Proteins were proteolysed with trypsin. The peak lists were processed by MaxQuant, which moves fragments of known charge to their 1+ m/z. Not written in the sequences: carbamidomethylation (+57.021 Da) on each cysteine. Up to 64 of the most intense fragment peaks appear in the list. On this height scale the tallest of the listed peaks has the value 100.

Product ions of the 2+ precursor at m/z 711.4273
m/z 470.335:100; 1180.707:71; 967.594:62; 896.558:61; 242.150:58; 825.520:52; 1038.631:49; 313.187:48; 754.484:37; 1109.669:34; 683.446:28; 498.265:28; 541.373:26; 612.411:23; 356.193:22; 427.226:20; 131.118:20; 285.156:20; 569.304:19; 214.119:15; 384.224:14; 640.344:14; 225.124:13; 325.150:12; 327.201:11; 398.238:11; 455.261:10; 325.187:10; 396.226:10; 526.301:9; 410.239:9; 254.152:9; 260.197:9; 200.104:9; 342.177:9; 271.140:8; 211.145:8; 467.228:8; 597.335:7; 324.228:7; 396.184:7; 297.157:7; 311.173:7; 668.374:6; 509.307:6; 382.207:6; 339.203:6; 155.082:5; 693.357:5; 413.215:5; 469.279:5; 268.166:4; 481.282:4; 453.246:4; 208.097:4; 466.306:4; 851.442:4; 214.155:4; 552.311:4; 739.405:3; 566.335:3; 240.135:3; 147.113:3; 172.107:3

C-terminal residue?
K (lysine).

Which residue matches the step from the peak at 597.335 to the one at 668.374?
The difference is 71.039, which corresponds to alanine (A), residue mass 71.037.

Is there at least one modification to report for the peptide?
None to report.

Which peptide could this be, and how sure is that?
LQAAAAAAAAAAPLLK
Match probability: 99%

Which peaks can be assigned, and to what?
147.113 is y1+; 260.197 is y2+; 470.335 is y4+; 541.373 is y5+; 612.411 is y6+; 683.446 is y7+; 754.484 is y8+; 825.520 is y9+; 896.558 is y10+; 967.594 is y11+; 1038.631 is y12+; 1109.669 is y13+; 1180.707 is y14+; 242.150 is b2+; 313.187 is b3+; 384.224 is b4+; 455.261 is b5+; 526.301 is b6+; 597.335 is b7+; 668.374 is b8+; 739.405 is b9+; 225.124 is b2-NH3+; 214.155 is a2+; 172.107 is int(QA-CO); 200.104 is int(QA); 211.145 is int(PL); 214.119 is int(AAA); 240.135 is int(AAP); 271.140 is int(QAA); 285.156 is int(AAAA); 311.173 is int(AAAP); 324.228 is int(PLL); 342.177 is int(QAAA)